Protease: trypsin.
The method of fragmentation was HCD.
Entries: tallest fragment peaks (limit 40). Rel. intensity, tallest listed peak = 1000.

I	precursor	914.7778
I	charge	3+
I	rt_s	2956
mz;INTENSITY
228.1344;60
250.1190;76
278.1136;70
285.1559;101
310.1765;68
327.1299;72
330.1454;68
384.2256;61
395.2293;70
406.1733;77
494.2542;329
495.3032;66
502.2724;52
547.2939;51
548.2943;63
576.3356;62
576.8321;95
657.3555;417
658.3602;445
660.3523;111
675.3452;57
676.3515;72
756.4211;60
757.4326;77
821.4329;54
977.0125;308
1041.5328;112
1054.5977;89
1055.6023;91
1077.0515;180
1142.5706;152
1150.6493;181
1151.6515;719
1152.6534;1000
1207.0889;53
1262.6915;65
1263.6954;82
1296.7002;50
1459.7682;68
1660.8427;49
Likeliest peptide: AGNSEMAEPIAIRPTSETVMYPSYK (probable, 90%)
Modifications: none; Error: +2.7 ppm; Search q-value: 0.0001; Observed mass: 2741.312 Da
Annotation: 310.1765: y2, 977.0125: y17 2+, 1041.5328: y18 2+, 1077.0515: y19 2+, 1142.5706: y20 2+, 1207.0889: y21 2+